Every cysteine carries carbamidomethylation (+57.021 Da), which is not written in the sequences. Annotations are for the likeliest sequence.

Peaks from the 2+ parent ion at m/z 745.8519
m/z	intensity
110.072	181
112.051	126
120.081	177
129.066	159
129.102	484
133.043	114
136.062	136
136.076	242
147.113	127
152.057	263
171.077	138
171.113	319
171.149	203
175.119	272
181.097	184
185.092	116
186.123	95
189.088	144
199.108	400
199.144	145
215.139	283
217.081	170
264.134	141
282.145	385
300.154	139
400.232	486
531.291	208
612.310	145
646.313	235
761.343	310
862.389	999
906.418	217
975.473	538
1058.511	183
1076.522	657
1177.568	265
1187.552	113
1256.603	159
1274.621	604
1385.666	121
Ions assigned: 175.119 y1+, 531.291 y4+, 646.313 y5+, 761.343 y6+, 862.389 y7+, 975.473 y8+, 1076.522 y9+, 1177.568 y10+, 1274.621 y11+, 217.081 b2+, 1058.511 y9-H2O+, 1256.603 y11-H2O+, 189.088 a2+, 171.113 int(PT-CO), 181.097 int(PT-H2O), 199.108 int(PT), 215.139 int(TL), 282.145 int(PTT-H2O), 300.154 int(PTT)
Top candidate: TDPTTLTDDEINR [99%]
Chemical formula: C60H99N17O27 | Residues whose order the peaks leave open: T1-D2, E10-N12

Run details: The specimen is from Mus musculus. Recorded for this sample: strain: NOD; material: pancreatic islets. The proteins underwent trypsin digestion. Measured on timsTOF. These are deconvoluted peaks, so an ion of higher charge, the precursor included, can appear at its 1+ m/z.